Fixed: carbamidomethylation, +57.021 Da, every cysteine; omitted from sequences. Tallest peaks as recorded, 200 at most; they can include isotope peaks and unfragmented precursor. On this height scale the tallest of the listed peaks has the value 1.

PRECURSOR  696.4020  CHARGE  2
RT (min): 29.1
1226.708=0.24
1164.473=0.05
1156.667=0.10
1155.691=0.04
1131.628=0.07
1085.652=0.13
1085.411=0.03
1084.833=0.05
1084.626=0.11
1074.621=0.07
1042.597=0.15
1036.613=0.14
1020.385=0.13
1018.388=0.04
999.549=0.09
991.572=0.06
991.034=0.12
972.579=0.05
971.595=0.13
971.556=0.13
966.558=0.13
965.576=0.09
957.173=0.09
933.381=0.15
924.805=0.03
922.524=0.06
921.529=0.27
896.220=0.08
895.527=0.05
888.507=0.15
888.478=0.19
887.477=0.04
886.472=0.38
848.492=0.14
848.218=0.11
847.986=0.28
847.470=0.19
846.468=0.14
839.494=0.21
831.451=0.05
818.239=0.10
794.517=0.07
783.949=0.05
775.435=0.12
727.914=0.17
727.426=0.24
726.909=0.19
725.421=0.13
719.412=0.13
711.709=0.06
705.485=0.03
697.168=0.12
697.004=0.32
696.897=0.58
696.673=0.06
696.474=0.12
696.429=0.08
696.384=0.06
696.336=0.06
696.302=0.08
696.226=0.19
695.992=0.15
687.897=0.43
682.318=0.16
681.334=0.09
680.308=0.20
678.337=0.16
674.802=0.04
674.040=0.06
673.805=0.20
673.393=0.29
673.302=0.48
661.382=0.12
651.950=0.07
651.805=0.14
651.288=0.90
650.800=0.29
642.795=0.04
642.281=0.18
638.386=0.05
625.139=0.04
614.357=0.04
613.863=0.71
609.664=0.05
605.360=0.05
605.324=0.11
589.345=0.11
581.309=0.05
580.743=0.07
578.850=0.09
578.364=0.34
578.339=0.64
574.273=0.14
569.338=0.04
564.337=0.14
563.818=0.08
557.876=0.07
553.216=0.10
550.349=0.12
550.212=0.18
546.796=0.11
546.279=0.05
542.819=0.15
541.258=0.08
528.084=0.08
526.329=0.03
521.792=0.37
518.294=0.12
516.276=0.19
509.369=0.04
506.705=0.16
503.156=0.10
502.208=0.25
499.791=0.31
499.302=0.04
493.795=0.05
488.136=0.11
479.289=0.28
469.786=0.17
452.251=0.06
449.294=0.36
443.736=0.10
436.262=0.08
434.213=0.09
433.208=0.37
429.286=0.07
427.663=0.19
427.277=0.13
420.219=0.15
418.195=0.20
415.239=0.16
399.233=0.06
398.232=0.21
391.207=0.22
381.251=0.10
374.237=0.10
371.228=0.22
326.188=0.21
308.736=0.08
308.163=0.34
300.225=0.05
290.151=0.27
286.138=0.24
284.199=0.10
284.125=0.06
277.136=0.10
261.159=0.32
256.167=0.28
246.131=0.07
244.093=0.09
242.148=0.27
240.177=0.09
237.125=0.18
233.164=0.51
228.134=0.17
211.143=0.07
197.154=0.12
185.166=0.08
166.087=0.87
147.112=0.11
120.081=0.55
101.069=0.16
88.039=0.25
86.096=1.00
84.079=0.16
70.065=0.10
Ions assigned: L/I immonium = 86.096 | y1 = 166.087 | b12^2 = 613.863 | b11^2 = 578.339 | F immonium = 120.081 | a2 = 233.164 | prec-17^2 = 687.897 | b4 = 433.208 | y3 = 308.163 | b2 = 261.159 | internal LAA = 256.167 | y3-18 = 290.151 | D immonium = 88.039 | b12 = 1226.708 | internal LGD = 286.138 | y2 = 237.125 | y8-17^2 = 415.239 | K-17 immonium = 84.079 | b10^2 = 542.819 | b9 = 971.556 | b7 = 775.435 | b10 = 1084.626 | P immonium = 70.065 | internal PVLA = 381.251 | internal VLA = 284.199 | b4 isotope = 434.213 | y10 = 1074.621 | y11 = 1131.628 | b11-18^2 = 569.338 | b11 = 1155.691 | y12-17^2 = 614.357
Rank 1: FLGDIKTPVLAAF
Confidence: 99%
Next best: none
Modified residues: none; Matched intensity: 32%; Backbone bonds with an ion: 8 of 12; Observed mass: 1390.789 Da; Termini: one end was not made by the enzyme; Order taken from the database: F1-L2, I5-T7, P8-V9

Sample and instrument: Cleaved with trypsin. Fragmented by CID.